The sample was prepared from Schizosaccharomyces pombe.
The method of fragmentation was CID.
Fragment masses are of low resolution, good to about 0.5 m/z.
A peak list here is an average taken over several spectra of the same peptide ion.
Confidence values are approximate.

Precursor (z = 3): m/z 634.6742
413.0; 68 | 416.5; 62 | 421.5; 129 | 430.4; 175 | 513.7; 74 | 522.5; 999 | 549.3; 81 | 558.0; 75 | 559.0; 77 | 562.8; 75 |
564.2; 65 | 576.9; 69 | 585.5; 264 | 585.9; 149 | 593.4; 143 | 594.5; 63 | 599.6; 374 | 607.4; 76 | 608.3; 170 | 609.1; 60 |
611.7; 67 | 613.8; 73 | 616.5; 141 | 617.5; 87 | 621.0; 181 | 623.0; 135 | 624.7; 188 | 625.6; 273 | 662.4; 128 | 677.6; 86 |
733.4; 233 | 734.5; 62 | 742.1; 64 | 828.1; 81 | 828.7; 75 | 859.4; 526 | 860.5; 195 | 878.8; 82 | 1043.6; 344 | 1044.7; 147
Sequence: FRQDQLAPNVALETATK (confidence 0.99)
Formula: C83H136N24O27 | Protein match: Probable U3 small nucleolar RNA-associated protein 7 (utp7, Q9P4X3) | Species: Schizosaccharomyces pombe | Order not shown by the fragments: F1-L6, P8-V10, T14-A15
Fragment assignments: {"430.4": "b7(2+)", "522.5": "y10(2+)", "549.3": "y5", "558.0": "y11(2+)", "585.5": "b10(2+)", "621.0": "b11(2+)", "662.4": "y6", "677.6": "b12(2+)", "733.4": "y7", "734.5": "y7+i", "742.1": "b13(2+)", "828.1": "b15(2+)", "859.4": "b7", "860.5": "b7+i", "878.8": "b16(2+)", "1043.6": "y10", "1044.7": "y10+i"}